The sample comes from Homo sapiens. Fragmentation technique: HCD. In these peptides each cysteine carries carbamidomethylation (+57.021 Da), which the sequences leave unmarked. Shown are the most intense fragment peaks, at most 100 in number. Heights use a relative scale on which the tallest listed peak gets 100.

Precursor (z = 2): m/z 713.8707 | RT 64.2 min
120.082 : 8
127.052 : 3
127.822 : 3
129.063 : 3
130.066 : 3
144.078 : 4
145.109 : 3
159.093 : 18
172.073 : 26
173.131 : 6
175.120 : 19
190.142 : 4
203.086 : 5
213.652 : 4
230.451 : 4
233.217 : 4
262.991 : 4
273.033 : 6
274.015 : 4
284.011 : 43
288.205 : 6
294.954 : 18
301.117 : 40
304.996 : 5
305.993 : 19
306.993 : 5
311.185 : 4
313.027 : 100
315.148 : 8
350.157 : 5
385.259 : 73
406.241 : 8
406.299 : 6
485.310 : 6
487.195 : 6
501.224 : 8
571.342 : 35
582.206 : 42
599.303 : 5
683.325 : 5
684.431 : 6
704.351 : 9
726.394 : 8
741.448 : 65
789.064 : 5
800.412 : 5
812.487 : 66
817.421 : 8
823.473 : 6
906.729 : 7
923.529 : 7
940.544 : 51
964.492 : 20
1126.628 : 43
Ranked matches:
1. NGEWQAGLWPLR | 0.99
Formula: C66H95N19O17 | Calculated mass: 1425.7153 Da | Explained intensity: 54% | Bonds covered: 10 of 11 | Source protein: Retinoic acid early transcript 1E (RAET1E, Q8TD07) | Organism: Homo sapiens | Precursor neutral mass: 1425.727 Da | Residues whose order the peaks leave open: N1-G2
Peak labels:
175.120  y1
288.205  y2
385.259  y3
571.342  y4
684.431  y5
741.448  y6
812.487  y7
940.544  y8
1126.628  y9
172.073  b2
301.117  b3
487.195  b4
923.529  y8-NH3
144.078  a2
315.148  internal WQ
159.093  imm. W